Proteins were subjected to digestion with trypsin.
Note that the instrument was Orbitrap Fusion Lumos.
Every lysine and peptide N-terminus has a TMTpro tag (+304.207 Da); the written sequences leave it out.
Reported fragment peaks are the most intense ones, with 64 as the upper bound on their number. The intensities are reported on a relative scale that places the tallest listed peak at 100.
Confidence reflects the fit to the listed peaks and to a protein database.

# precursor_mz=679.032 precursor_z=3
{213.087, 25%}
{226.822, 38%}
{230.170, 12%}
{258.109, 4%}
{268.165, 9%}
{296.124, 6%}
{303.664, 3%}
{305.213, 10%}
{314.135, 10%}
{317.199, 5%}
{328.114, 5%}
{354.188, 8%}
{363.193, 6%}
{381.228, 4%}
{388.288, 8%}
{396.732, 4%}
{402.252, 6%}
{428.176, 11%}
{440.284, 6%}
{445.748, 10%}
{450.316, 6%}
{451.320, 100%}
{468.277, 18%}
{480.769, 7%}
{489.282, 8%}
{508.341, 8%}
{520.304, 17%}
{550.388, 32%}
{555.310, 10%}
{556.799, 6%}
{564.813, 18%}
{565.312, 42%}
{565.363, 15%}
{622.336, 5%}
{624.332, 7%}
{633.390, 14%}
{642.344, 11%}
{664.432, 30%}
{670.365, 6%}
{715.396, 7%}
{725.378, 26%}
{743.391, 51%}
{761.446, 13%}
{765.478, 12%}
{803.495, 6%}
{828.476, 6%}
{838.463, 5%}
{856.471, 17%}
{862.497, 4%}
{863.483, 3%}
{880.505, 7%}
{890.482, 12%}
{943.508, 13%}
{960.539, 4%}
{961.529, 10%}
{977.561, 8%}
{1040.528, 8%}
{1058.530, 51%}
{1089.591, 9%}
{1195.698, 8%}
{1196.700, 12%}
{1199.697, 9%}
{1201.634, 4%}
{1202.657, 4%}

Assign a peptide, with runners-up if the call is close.
YSSTISDPDTNVK - 99%

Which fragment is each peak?
213.087 int DP; 296.124 int PDT-H2O; 305.213 intact tag; 314.135 int PDT; 328.114 int DPD; 428.176 int PDTN; 440.284 a1+; 451.320 y1+; 468.277 b1+; 480.769 y6-NH3++; 489.282 y6++; 550.388 y2+; 555.310 b2+; 624.332 b3-H2O+; 642.344 b3+; 664.432 y3+; 715.396 a4+; 725.378 b4-H2O+; 743.391 b4+; 765.478 y4+; 828.476 a5+; 838.463 b5-H2O+; 856.471 b5+; 862.497 y5-H2O+; 863.483 y5-NH3+; 880.505 y5+; 943.508 b6+; 960.539 y6-NH3+; 977.561 y6+; 1040.528 b7-H2O+; 1058.530 b7+

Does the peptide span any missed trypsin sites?
Zero missed sites.

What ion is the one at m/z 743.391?
Identity of m/z 743.391: b4+ - the first 4 residues (YSST), charge 1+.

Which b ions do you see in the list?
b1, b2, b3, b4, b5, b6 and b7.

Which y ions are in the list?
y1, y2, y3, y4, y5 and y6.